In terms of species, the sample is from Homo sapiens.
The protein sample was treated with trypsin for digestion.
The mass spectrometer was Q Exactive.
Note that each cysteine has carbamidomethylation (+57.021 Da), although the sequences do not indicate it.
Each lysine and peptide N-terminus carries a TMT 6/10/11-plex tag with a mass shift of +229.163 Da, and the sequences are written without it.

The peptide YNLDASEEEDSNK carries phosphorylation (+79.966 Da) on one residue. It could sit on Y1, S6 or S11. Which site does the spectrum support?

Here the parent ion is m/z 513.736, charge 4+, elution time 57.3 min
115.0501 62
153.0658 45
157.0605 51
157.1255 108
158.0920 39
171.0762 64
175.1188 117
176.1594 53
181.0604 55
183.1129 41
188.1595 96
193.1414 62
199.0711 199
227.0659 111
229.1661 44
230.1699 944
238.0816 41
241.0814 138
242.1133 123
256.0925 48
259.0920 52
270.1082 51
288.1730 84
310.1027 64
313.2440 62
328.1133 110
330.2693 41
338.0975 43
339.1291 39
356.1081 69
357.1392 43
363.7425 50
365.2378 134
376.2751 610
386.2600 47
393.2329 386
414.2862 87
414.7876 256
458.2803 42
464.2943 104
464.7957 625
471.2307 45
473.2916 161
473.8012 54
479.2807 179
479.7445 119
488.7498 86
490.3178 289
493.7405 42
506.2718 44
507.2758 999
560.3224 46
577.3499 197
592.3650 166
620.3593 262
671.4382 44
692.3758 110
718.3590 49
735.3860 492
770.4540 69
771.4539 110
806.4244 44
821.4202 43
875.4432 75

When tested against b1 at 393.2329, b2 at 507.2758 and b4 at 735.3860, the placement at S6 holds and the placement at Y1 does not. Looking at y3 at 577.3499, y4 at 692.3758 and y5 at 821.4202, the match is with S6, not with S11. S6 is the modified position, so the peptide reads YNLDAS[Phospho]EEEDSNK.

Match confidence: secure, 99%
Labelled peaks:
- intact tag, 230.1699
- internal EE-H2O, 241.0814
- internal EE, 259.0920
- a1, 365.2378
- y1, 376.2751
- b1, 393.2329
- y2-NH3, 473.2916
- a2, 479.2807
- y2, 490.3178
- b2, 507.2758
- y3-NH3, 560.3224
- y3, 577.3499
- a3, 592.3650
- b3, 620.3593
- y4, 692.3758
- b4-NH3, 718.3590
- b4, 735.3860
- b5, 806.4244
- y5, 821.4202
- b6-H3PO4, 875.4432